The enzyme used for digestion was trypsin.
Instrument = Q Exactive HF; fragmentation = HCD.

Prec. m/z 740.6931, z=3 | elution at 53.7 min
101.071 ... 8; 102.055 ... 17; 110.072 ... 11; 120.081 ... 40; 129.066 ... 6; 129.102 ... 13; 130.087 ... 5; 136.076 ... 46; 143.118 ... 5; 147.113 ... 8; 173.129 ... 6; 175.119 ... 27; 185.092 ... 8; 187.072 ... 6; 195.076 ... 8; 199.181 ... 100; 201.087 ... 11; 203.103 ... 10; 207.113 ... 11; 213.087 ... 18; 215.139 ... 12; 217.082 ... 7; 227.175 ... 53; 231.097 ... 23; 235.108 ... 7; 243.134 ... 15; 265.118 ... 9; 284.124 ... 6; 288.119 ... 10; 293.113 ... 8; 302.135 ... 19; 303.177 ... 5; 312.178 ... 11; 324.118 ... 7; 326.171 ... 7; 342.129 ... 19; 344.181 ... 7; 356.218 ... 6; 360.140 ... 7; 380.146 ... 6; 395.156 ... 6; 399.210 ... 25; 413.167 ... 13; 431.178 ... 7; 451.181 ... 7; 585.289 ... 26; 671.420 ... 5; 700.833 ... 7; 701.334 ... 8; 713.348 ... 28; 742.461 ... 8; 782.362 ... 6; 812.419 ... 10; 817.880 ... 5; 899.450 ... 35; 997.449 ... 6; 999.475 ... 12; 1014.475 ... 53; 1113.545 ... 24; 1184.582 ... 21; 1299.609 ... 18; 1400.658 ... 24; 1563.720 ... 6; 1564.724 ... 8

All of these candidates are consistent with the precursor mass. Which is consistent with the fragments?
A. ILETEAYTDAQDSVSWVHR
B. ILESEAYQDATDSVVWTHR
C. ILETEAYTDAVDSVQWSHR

C, that is, ILETEAYTDAVDSVQWSHR.

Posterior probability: 0.99
Fragment matches: 101.071 [Q immonium]; 102.055 [E immonium]; 110.072 [H immonium]; 136.076 [Y immonium]; 175.119 [y1]; 187.072 [internal DA]; 199.181 [a2]; 201.087 [internal EA]; 203.103 [internal ET-CO]; 207.113 [internal AY-CO]; 213.087 [internal ET-H2O]; 215.139 [internal LE-CO]; 217.082 [internal TD]; 227.175 [b2]; 231.097 [internal ET]; 235.108 [internal AY]; 243.134 [internal LE]; 265.118 [internal YT]; 284.124 [internal TEA-H2O]; 288.119 [internal TDA]; 302.135 [internal TEA]; 312.178 [y2]; 326.171 [internal LET-H2O]; 342.129 [internal ETE-H2O]; 344.181 [internal LET]; 356.218 [b3]; 360.140 [internal ETE]; 380.146 [internal YTD]; 399.210 [y3]; 431.178 [internal ETEA]; 451.181 [internal AYTD]; 585.289 [y4]; 700.833 [y12^2+]; 701.334 [y12^2+ M+1]; 713.348 [y5]; 782.362 [y13^2+]; 812.419 [y6]; 817.880 [y14^2+]; 899.450 [y7]; 997.449 [y17^2+]; 1014.475 [y8]; 1113.545 [y9]; 1184.582 [y10]; 1299.609 [y11]; 1400.658 [y12]; 1563.720 [y13]; 1564.724 [y13 M+1]